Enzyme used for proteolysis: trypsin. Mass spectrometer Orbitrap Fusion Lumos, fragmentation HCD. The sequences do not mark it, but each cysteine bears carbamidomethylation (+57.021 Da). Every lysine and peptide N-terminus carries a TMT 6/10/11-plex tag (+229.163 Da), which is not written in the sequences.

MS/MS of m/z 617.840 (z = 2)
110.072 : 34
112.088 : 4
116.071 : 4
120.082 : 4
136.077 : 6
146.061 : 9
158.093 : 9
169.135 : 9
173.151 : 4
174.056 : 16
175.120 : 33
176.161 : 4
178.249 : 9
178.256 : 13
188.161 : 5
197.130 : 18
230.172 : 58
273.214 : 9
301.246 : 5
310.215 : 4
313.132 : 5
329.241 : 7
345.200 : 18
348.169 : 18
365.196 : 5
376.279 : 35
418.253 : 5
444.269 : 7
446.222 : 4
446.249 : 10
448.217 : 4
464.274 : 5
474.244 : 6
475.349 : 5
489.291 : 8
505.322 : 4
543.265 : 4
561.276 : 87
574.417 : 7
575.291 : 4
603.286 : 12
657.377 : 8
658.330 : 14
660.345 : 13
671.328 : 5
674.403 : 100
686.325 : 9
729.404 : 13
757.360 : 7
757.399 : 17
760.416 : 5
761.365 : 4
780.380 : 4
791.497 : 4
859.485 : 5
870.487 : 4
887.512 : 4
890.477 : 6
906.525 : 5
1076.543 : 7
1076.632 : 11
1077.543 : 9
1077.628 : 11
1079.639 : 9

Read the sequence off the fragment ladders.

At charge 2+, a precursor m/z of 617.840 gives a neutral mass of 1233.665 Da.

y ladder from the C-terminus, baseline water + proton = 19.018:
y1 175.120: +156.102 = R
y2 365.196: +190.076 = W(+3.99)
y(n) 674.403: +309.207 = unidentified residues
y(n) 890.477: +216.074 = a mass that would fit D + T, or E + S
What remains between the final y ion and the whole peptide (MH+)? 344.20 = D with the terminal +229.16

b ladder, starting at 1.007 for a proton, read from the N-terminus:
b1 345.200: +344.193 = D with the terminal +229.16
b2 446.249: +101.049 = T
b3 561.276: +115.027 = D
b4 658.330: +97.054 = P
b5 757.399: +99.069 = V
b6 870.487: +113.088 = L/I
From the last b ion to the whole peptide (MH+ - H2O): 346.18 = unidentified residues

The peptide in the match is DTDPVIW[+3.9949]R, at 1233.656 Da by calculation. Caveat: nothing in these steps tells L from I.

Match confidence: 90%
Peak annotations: 175.120: y1 +R, 365.196: y2 +W[+3.9949], 674.403: y5 +PVI, 890.477: y7 +TD, 345.200: b1 +D, 446.249: b2 +T, 561.276: b3 +D, 658.330: b4 +P, 757.399: b5 +V, 870.487: b6 +I, 158.093: y1-NH3, 348.169: y2-NH3, 657.377: y5-NH3, 543.265: b3-H2O, 418.253: a2, 729.404: a5, 169.135: internal PV-CO, 197.130: internal PV, 310.215: internal PVI, 112.088: immonium R-NH3, 230.172: intact tag